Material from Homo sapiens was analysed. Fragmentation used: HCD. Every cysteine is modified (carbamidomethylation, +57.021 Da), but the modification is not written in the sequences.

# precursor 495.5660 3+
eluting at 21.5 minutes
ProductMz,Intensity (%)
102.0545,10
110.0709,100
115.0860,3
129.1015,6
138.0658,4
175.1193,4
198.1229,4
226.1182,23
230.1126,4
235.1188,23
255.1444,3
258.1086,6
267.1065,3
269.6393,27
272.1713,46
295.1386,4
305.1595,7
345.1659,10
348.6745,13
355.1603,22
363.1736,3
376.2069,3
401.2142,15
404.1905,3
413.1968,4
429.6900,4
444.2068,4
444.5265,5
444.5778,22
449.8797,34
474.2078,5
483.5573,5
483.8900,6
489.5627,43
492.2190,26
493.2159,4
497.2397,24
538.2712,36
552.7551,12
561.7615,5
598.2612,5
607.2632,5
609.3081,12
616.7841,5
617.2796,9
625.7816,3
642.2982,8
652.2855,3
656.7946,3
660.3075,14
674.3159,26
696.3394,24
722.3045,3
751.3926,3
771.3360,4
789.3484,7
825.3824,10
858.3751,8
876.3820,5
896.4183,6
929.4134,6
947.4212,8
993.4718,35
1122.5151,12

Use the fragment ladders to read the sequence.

Since the precursor at m/z 495.5660 has charge 3+, its neutral mass is 1483.676 Da.

y-ion series, C-terminus onward, starting at 19.018 (water plus a proton):
y1 175.1193: +156.1015 = R
y2 272.1713: +97.0520 = P
y3 401.2142: +129.0429 = E
y4 538.2712: +137.0570 = H
y5 609.3081: +71.0369 = A
y6 696.3394: +87.0313 = S
y7 825.3824: +129.0430 = E
y8 896.4183: +71.0359 = A
y9 993.4718: +97.0535 = P
y10 1122.5151: +129.0433 = E
From the final y ion to the full peptide (MH+): 362.17 = an unassigned stretch

The b ladder begins at 1.007 (a proton) and is read from the N-terminus:
b2 235.1188: +234.1115 = a gap (could be A + Y, or F + S, or H + P, in either order)
b3 363.1736: +128.0548 = Q
b4 492.2190: +129.0454 = E
b6 660.3075: +168.0885 = a gap (could be A + P, in either order)
b7 789.3484: +129.0409 = E
b8 876.3820: +87.0336 = S
b9 947.4212: +71.0392 = A

These steps get as far as [234.1115 Da]QEPAESAHEPR, leaving the gaps open.

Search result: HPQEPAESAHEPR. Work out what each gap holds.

234.1115: HP, 234.112 by calculation
The whole peptide comes to 1483.680 Da, against 1483.676 measured.

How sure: 99%
Fragment ions: 102.0545 imm(E), 110.0709 imm(H), 175.1193 y1, 198.1229 internal PQ-CO, 226.1182 internal PQ, 230.1126 internal QE-CO, 235.1188 b2, 255.1444 y2-NH3, 258.1086 internal QE, 267.1065 internal HE, 269.6393 y4²⁺, 272.1713 y2, 295.1386 b5²⁺, 305.1595 y5²⁺, 345.1659 b3-H2O, 348.6745 y6²⁺, 355.1603 internal PQE, 363.1736 b3, 401.2142 y3, 404.1905 y7-H2O²⁺, 413.1968 y7²⁺, 429.6900 b8-H2O²⁺, 449.8797 y12³⁺, 474.2078 b9²⁺, 489.5627 precursor-H2O³⁺, 492.2190 b4, 497.2397 y9²⁺, 538.2712 y4, 552.7551 y10-H2O²⁺, 561.7615 y10²⁺, 598.2612 b11-H2O²⁺, 607.2632 b11²⁺, 609.3081 y5, 616.7841 y11-H2O²⁺, 617.2796 y11-NH3²⁺, 642.2982 b6-H2O, 660.3075 b6, 674.3159 y12²⁺, 696.3394 y6, 771.3360 b7-H2O, 789.3484 b7, 825.3824 y7, 858.3751 b8-H2O, 876.3820 b8, 896.4183 y8, 929.4134 b9-H2O, 947.4212 b9, 993.4718 y9, 1122.5151 y10